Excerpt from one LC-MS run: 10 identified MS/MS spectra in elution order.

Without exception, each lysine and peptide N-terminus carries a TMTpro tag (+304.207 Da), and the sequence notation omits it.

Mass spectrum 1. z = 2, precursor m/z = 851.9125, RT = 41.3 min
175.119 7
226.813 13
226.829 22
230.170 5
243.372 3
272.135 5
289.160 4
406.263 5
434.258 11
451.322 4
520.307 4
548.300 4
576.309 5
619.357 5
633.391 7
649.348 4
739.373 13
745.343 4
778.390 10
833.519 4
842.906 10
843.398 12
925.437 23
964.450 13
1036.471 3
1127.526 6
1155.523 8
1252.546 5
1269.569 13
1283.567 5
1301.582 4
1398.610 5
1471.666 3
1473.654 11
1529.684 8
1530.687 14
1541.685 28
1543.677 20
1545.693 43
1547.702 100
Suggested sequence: ENTEGEYSSLGGR
Confidence: confident, 99%
Peak labels:
175.119 y1
272.135 y3-NH3
289.160 y3
406.263 a1
434.258 b1
520.307 a2
548.300 b2
576.309 y6
649.348 b3
739.373 y7
778.390 b4
842.906 precursor-H2O(2+)
843.398 precursor-NH3(2+)
925.437 y9
964.450 b6
1036.471 y10-H2O
1127.526 b7
1155.523 y11
1252.546 y12-NH3
1269.569 y12
1283.567 b9-H2O
1301.582 b9

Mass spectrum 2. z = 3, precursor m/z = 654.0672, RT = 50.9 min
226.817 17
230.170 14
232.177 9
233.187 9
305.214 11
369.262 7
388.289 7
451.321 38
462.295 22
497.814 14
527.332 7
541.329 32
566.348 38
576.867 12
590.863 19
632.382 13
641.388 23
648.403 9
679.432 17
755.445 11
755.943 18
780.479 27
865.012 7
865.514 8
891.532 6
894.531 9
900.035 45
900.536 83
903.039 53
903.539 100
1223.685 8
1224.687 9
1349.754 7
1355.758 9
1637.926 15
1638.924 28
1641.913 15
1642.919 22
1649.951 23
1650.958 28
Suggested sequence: KGEASVTIDK
Confidence: confident, 99%
Peak labels:
305.214 whole tag
369.262 b1(2+)
451.321 y1
462.295 b3(2+)
497.814 b4(2+)
541.329 b5(2+)
566.348 y2
590.863 b6(2+)
632.382 b7-H2O(2+)
641.388 b7(2+)
679.432 y3
755.445 b9(2+)
755.943 b9(2+) isotope
780.479 y4
1223.685 y9
1224.687 y9 isotope

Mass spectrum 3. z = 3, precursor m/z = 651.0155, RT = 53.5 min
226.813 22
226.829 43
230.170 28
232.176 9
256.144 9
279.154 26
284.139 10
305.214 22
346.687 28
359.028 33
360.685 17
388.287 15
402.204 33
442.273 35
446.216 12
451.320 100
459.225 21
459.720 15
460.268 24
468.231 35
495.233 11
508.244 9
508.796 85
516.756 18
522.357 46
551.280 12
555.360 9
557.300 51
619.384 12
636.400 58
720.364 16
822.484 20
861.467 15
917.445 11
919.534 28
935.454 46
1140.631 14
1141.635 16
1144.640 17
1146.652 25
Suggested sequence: HDYTNPPWNAK
Confidence: confident, 99%
Peak labels:
256.144 internal PW-CO
279.154 b2(2+)
284.139 internal PW
305.214 whole tag
360.685 b3(2+)
402.204 b4-H2O(2+)
442.273 b1
451.320 y1
459.225 b5-H2O(2+)
459.720 b5-NH3(2+)
460.268 y5(2+)
468.231 b5(2+)
495.233 internal NPPW
508.244 b6-NH3(2+)
508.796 y6(2+)
516.756 b6(2+)
522.357 y2
557.300 b2
636.400 y3
720.364 b3
822.484 y4
917.445 b5-H2O
919.534 y5
935.454 b5

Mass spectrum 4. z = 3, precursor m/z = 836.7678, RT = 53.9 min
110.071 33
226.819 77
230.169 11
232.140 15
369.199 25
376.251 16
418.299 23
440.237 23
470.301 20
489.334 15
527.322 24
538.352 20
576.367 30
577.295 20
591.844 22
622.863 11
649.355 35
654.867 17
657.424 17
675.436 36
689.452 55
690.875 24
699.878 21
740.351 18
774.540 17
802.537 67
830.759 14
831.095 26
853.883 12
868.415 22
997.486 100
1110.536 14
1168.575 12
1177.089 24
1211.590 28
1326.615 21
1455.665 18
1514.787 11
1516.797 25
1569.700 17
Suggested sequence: LLTGIHNEDTIEQYHAHGR
Confidence: confident, 99%
Peak labels:
110.071 immonium H
232.140 y2
369.199 y3
418.299 b1
440.237 y4
470.301 b6(2+)
527.322 b7(2+)
577.295 y5
591.844 b8(2+)
649.355 b9(2+)
689.452 b4
690.875 b10-H2O(2+)
699.878 b10(2+)
740.351 y6
774.540 a5
802.537 b5
830.759 precursor-H2O(3+)
831.095 precursor-NH3(3+)
853.883 y14(2+)
868.415 y7
1110.536 y9
1211.590 y10
1326.615 y11
1455.665 y12
1569.700 y13

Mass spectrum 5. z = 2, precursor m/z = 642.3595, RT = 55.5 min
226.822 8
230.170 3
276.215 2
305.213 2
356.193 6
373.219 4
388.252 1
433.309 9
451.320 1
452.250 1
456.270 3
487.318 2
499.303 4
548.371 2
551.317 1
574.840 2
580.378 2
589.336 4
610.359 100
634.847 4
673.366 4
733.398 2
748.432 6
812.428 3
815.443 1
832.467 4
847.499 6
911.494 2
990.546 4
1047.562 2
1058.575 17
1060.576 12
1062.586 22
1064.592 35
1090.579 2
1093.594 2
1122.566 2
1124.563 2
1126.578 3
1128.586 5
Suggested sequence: M[+15.9949]VFNVPTR
Confidence: fairly confident, 90%
Peak labels:
305.213 whole tag
356.193 y3-NH3
373.219 y3
452.250 b1
487.318 b2-CH4SO
551.317 b2
610.359 precursor-CH4SO(2+)
733.398 y6
748.432 b4-CH4SO
812.428 b4
815.443 y7-NH3
832.467 y7
847.499 b5-CH4SO
911.494 b5
990.546 b6-H2O

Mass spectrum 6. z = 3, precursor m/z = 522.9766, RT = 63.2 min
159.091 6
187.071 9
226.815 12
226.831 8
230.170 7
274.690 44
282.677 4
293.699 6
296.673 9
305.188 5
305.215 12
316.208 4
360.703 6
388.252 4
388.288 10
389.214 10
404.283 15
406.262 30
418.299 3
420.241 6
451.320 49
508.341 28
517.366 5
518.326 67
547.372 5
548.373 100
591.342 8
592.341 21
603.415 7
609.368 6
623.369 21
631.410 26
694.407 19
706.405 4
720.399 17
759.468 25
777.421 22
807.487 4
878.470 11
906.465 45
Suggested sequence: TWQGELPK
Confidence: confident, 99%
Peak labels:
159.091 immonium W
187.071 internal GE
274.690 y2(2+)
305.215 whole tag
406.262 b1
451.320 y1
548.373 y2
592.341 b2
720.399 b3
777.421 b4
878.470 a5
906.465 b5

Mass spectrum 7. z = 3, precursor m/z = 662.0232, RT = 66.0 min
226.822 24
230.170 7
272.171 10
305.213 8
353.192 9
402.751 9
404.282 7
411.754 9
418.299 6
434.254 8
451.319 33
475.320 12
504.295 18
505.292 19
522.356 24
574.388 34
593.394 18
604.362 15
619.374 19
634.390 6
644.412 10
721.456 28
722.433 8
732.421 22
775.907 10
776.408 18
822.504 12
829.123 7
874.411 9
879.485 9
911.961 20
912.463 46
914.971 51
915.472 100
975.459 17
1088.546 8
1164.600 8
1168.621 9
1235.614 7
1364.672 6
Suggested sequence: EAVQFLTGEYRNPR
Confidence: confident, 99%
Peak labels:
272.171 y2
305.213 whole tag
353.192 y5(2+)
434.254 b1
505.292 b2
604.362 b3
732.421 b4
775.907 y13(2+)
776.408 y13(2+) isotope
874.411 y7-NH3
879.485 b5
975.459 y8-NH3
1088.546 y9-NH3
1235.614 y10-NH3

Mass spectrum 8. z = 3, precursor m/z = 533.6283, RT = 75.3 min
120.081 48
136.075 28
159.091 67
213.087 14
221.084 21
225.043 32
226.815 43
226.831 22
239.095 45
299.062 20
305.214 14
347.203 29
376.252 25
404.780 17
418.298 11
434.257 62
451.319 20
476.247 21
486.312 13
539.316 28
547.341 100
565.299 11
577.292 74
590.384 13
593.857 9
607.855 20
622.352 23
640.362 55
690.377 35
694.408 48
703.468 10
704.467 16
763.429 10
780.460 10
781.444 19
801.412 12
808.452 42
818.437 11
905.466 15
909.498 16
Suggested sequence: EIFSQLTEATR
Confidence: confident, 99%
Peak labels:
120.081 immonium F
305.214 whole tag
347.203 y3
434.257 b1
476.247 y4
547.341 b2
577.292 y5
690.377 y6
694.408 b3
763.429 b4-H2O
781.444 b4
801.412 y7-NH3
818.437 y7
905.466 y8
909.498 b5

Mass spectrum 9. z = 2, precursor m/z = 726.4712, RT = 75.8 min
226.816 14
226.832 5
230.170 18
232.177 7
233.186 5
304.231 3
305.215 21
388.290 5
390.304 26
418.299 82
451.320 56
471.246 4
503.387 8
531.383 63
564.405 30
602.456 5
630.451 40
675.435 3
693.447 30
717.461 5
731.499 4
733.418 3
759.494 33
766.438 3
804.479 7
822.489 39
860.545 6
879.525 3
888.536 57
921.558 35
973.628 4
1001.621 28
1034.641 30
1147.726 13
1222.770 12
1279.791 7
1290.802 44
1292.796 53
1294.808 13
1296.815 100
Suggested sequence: LIVEEIK
Confidence: confident, 99%
Peak labels:
305.215 whole tag
390.304 a1
418.299 b1
451.320 y1
471.246 internal IVEE
503.387 a2
531.383 b2
564.405 y2
602.456 a3
630.451 b3
675.435 y3-H2O
693.447 y3
717.461 precursor-H2O(2+)
731.499 a4
759.494 b4
804.479 y4-H2O
822.489 y4
860.545 a5
888.536 b5
921.558 y5
973.628 a6
1001.621 b6
1034.641 y6

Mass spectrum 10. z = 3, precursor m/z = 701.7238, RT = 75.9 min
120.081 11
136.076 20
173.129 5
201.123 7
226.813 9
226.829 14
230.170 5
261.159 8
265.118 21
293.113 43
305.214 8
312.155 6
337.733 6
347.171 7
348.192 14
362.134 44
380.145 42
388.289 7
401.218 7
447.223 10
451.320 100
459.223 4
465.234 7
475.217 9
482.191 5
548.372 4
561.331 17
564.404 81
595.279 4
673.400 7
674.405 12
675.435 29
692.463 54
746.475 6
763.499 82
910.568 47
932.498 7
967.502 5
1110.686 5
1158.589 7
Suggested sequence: QQLIASPEGAMGSLQLR
Confidence: fairly confident, 90%
Peak labels:
305.214 whole tag
561.331 b2
673.400 y6
674.405 b3
932.498 y9
1158.589 y11

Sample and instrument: The protein sample was treated with trypsin for digestion. Instrument of acquisition: Orbitrap Fusion Lumos.